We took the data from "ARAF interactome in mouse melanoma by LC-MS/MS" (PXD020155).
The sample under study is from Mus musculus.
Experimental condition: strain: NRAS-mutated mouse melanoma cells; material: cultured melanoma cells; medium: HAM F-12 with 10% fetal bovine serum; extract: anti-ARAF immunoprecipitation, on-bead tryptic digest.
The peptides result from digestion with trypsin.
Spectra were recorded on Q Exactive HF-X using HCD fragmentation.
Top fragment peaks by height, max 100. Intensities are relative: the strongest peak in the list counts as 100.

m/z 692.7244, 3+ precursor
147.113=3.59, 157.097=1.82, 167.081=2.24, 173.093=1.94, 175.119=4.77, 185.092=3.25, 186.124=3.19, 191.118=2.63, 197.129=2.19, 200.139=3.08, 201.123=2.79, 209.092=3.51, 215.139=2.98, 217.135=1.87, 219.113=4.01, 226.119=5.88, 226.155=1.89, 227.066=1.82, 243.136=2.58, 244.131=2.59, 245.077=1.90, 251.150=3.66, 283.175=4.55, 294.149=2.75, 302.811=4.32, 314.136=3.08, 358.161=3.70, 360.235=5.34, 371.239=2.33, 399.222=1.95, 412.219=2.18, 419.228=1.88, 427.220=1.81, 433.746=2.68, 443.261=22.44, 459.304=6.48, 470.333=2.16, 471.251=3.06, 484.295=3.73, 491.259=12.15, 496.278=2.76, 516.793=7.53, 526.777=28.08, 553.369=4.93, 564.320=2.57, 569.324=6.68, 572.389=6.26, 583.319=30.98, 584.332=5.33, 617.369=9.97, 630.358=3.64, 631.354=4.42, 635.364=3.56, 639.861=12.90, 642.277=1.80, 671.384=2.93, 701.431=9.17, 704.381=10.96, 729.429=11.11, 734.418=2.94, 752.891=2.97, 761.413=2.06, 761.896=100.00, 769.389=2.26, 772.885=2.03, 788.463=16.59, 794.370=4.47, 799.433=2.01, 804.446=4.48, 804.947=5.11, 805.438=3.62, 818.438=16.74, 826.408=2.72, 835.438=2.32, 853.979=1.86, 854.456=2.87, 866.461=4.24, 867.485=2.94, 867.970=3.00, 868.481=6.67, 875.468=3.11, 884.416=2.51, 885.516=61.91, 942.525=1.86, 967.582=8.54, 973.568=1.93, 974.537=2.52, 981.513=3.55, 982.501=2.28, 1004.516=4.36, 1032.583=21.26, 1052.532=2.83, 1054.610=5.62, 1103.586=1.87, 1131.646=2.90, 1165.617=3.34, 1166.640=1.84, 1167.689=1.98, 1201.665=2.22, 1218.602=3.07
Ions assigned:
- y1+, 147.113
- y2+, 294.149
- y5+, 617.369
- y8+, 973.568
- y10+, 1201.665
- y14++, 853.979
- y17++, 974.537
- b2+, 186.124
- b6+, 631.354
- b8+, 875.468
- b9+, 1004.516
- b10+, 1103.586
- b11+, 1218.602
- y5-CH4SO+, 553.369
Best candidate: KGLAFNMIEVDKLPLLM(ox)K
Estimated confidence: 0.90
Competing matches: n/a
PTMs: oxidation on M17 | Chemical formula: C95H162N22O25S2 | Calculated monoisotopic mass: 2075.1523 Da | Precursor mass error: -0.4 ppm | Backbone bonds with an ion: 11 of 17 | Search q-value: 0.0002 | Source protein: ATP-dependent RNA helicase DDX25 (Ddx25, Q9QY15) | Position in protein: 442-459